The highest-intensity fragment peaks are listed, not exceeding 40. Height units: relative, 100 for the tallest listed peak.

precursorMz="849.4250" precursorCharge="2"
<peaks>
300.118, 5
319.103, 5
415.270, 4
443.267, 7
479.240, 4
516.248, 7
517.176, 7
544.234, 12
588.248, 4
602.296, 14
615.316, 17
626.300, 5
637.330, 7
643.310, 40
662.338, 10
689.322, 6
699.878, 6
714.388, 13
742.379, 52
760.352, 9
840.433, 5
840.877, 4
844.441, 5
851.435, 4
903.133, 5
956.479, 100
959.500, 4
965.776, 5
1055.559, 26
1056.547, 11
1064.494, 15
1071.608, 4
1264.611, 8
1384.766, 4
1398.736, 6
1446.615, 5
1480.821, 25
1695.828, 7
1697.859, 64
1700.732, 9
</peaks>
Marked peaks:
300.118: b3
443.267: int PFVV
516.248: a5
544.234: b5
602.296: y6
615.316: a6
643.310: b6
689.322: y7
699.878: y14++
714.388: a7
742.379: b7
760.352: y8
840.433: p-H2O++
956.479: y10
1055.559: y11
1398.736: y14
1697.859: p
Putative peptide: PDSPFVVPVASPSGDAR, 90%
Chemical formula: C75H116N20O25 | Calculated mass: 1696.8420 Da | Intensity explained: 70% | From protein: Filamin-A (FLNA, P21333)

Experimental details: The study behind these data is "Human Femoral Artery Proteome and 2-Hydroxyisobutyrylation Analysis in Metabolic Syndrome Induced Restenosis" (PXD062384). The analysed material came from Homo sapiens. Digested with trypsin. Instrument = timsTOF Pro. Charge deconvolution was applied to those fragments whose charge was readable.